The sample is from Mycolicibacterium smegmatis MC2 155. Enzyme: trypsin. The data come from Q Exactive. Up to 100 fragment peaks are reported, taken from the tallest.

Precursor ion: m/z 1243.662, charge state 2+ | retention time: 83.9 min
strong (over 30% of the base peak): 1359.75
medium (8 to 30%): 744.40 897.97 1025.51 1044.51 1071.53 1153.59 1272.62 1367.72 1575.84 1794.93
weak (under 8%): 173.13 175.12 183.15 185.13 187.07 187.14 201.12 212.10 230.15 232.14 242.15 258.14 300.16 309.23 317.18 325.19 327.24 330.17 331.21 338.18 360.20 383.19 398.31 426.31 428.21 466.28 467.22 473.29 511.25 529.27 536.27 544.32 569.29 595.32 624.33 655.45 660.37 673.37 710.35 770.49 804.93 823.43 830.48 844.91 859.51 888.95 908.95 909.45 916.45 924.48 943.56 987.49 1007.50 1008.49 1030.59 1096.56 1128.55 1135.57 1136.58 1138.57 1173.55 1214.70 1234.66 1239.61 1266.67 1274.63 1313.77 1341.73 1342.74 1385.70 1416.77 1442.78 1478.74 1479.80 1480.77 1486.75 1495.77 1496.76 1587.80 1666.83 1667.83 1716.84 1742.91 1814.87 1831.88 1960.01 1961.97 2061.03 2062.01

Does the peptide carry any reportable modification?
No, none to report.

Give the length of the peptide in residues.
Peptide length = 24 residues.

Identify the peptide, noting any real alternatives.
* KVVVTKDETTIVEGAGDAEAIQGR, probability 0.99

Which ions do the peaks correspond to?
y1 175.12 | y2 232.14 | y3 360.20 | y4 473.29 | y5 544.32 | y6 673.37 | y7 744.40 | y9 916.45 | y10 987.49 | y11 1044.51 | y12 1173.55 | y13 1272.62 | y14 1385.70 | y15 1486.75 | y16 1587.80 | y17 1716.84 | y18 1831.88 | y20 2061.03 | b3 327.24 | b4 426.31 | b6 655.45 | b7 770.49 | b11 1214.70 | b12 1313.77 | b17 1742.91 | y18-NH3 1814.87 | y21-H2O++ 1071.53 | b3-H2O 309.23 | a4 398.31 | parent-H2O++ 1234.66

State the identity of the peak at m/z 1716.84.
The identity of the m/z 1716.84 peak is y17: the last 17 residues (ETTIVEGAGDAEAIQGR), charge 1+.